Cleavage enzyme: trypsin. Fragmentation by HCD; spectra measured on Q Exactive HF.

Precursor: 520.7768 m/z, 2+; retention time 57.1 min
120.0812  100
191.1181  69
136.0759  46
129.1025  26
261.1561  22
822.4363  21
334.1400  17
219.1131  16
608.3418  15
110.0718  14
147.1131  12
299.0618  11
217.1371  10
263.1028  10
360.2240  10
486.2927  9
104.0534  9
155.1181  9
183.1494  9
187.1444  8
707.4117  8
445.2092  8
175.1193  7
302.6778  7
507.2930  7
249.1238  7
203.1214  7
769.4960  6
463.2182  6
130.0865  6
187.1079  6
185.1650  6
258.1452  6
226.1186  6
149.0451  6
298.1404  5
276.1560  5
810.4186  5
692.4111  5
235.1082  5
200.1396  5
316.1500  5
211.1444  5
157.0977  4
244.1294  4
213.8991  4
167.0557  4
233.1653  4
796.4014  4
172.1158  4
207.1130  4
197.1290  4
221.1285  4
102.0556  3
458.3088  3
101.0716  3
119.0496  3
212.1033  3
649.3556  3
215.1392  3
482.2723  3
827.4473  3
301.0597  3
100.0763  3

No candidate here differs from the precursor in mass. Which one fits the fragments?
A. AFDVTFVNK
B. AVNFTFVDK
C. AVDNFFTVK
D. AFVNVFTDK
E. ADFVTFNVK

Option A.

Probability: 99%
Annotated peaks: [(147.1131, "y(1)"), (261.1561, "y(2)"), (360.2240, "y(3)"), (507.2930, "y(4)"), (608.3418, "y(5)"), (707.4117, "y(6)"), (822.4363, "y(7)"), (219.1131, "b(2)"), (334.1400, "b(3)"), (129.1025, "y(1)-H2O"), (130.0865, "y(1)-NH3"), (244.1294, "y(2)-NH3"), (191.1181, "a(2)"), (221.1285, "TF-CO internal"), (235.1082, "FD-CO internal"), (249.1238, "TF internal"), (263.1028, "FD internal"), (298.1404, "DVT-H2O internal"), (316.1500, "DVT internal"), (463.2182, "FDVT internal"), (120.0812, "imm F")]